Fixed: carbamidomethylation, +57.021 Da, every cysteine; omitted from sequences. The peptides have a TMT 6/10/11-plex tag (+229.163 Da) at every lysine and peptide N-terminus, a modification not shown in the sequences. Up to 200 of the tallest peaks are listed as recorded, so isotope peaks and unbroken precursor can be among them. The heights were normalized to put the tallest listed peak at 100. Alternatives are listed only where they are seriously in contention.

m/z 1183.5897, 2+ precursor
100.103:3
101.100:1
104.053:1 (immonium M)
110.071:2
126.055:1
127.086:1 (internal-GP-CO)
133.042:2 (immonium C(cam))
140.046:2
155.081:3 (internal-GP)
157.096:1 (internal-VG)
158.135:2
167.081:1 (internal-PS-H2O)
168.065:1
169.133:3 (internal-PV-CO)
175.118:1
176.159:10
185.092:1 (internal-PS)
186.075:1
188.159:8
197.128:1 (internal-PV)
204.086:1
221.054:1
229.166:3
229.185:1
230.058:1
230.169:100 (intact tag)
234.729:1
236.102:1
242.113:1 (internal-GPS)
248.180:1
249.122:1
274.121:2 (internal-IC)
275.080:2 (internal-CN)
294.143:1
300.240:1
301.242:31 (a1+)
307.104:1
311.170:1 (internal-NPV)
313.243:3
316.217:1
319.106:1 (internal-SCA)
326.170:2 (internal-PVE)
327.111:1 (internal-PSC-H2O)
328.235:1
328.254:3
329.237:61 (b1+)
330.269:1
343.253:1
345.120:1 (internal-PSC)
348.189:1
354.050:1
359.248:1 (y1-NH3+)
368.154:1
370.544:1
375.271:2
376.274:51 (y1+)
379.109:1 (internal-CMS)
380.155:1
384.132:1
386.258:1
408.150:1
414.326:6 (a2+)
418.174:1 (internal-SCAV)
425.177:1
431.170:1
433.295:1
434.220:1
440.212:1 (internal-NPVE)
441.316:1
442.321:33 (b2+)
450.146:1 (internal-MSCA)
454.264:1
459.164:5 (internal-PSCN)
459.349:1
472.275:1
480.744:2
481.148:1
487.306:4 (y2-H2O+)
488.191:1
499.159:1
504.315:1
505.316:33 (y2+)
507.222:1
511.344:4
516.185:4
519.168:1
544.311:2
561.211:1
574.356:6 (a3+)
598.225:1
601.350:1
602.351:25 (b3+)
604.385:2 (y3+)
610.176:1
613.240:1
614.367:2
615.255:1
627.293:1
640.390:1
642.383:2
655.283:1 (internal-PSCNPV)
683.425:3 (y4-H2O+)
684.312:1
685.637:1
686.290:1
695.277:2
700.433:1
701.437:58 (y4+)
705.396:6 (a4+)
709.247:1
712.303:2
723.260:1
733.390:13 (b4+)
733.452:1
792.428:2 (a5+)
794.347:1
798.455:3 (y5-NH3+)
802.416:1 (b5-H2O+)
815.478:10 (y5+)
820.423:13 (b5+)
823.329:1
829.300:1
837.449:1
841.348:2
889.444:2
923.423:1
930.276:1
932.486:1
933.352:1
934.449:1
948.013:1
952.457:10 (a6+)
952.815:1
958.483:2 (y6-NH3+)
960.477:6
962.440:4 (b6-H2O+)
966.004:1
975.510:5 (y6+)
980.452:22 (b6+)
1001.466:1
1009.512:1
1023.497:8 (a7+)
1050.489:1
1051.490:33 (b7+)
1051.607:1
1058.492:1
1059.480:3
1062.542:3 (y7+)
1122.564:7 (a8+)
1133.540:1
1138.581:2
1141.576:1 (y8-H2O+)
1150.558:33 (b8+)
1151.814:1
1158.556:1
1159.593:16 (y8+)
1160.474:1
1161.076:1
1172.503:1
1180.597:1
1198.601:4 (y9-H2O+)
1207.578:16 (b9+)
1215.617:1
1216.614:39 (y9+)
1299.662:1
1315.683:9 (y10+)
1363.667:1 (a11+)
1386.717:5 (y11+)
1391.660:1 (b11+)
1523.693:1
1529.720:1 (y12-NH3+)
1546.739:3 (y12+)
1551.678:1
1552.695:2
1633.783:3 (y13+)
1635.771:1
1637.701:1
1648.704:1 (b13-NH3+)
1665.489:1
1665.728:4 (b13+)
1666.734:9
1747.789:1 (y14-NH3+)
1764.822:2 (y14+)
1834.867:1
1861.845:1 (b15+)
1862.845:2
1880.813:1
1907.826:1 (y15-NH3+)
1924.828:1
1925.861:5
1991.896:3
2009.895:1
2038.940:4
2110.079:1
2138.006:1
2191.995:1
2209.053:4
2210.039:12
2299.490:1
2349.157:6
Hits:
* VICMSCAVGPSCNPVEK [secure, 99%]
Molecular formula: C93[13C]8H170N24[15N]2O30S4
Mass error: -0.8 ppm
Backbone bonds with an ion: 16 of 16
Protein match: Uncharacterized protein (NEMVEDRAFT_v1g243241, A7S6Q3)
Location: 20-36
Taxon: Nematostella vectensis
Observed mass: 2365.165 Da
Termini: one end was not made by the enzyme
Order taken from the database: none

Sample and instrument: Material from Nematostella vectensis was analysed. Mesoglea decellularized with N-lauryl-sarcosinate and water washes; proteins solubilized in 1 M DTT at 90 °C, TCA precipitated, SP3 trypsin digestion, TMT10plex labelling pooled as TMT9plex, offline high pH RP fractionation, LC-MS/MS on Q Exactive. Sample details: material: decellularized mesoglea (extracellular matrix). Proteins were cut into peptides with trypsin. The spectra were recorded on Q Exactive.